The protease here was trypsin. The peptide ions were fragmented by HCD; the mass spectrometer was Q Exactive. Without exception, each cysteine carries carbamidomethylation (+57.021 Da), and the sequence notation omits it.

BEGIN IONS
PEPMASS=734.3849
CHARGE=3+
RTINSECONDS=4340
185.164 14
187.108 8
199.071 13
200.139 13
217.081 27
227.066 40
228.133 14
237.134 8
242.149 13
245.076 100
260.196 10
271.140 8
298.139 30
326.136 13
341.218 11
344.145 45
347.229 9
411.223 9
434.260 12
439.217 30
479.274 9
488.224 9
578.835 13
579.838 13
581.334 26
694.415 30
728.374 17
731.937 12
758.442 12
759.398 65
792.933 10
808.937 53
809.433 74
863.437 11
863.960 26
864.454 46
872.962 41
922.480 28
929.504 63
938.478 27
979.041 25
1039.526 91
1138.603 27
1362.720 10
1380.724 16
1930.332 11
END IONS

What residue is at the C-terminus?
Lysine, symbol K.

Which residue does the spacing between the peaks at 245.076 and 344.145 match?
With a residue mass of 99.068, valine (V) matches the gap of 99.069.

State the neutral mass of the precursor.
Subtract 1.00728 from the m/z and multiply the result by 3: 2200.133 Da.

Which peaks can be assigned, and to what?
ion	m/z
y2	260.196
y3	347.229
y4	434.260
y5	581.334
y6	694.415
y7	809.433
y8	938.478
y9	1039.526
y10	1138.603
y11	1380.724
y12²⁺	759.398
y13²⁺	808.937
y14²⁺	872.962
y15²⁺	929.504
y16²⁺	979.041
b2	245.076
b3	344.145
y11-H2O	1362.720
y14-H2O²⁺	863.960
y14-NH3²⁺	864.454
b2-H2O	227.066
b3-H2O	326.136
b4-H2O	439.217
a2	217.081
prec-H2O³⁺	728.374
int. QV-CO	200.139
int. QV	228.133
int. VH	237.134
int. LQ	242.149
int. VLQ	341.218
int. VHK[GG]	479.274

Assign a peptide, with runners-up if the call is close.
#1 EDVLQVHK[GG]VTEDLFSSLK (0.99)

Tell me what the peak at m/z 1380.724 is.
That's y11 at m/z 1380.724, in other words the last 11 residues (KVTEDLFSSLK), charge 1+.

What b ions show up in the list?
b2 and b3.

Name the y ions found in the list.
y2, y3, y4, y5, y6, y7, y8, y9, y10, y11, y12, y13, y14, y15 and y16.